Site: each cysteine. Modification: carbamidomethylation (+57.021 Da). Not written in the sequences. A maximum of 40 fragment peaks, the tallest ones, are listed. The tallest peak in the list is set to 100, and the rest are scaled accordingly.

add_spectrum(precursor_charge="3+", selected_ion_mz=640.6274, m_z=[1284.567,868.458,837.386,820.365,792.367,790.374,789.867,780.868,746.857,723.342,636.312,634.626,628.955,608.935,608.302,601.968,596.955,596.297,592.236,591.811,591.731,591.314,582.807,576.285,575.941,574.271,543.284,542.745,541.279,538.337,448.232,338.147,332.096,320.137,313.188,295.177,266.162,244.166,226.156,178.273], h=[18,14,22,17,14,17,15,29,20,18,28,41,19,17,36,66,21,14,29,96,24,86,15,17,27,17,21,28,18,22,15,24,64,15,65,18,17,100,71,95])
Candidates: unassigned
Observed mass: 1918.860 Da

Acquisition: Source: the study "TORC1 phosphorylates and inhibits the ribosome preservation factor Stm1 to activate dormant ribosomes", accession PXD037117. Organisms in this study: Saccharomyces cerevisiae and Homo sapiens. Conditions of this sample: extract: phosphopeptides (Fe(III)-IMAC enrichment). The mass spectrometer used for acquisition was Orbitrap Fusion Lumos.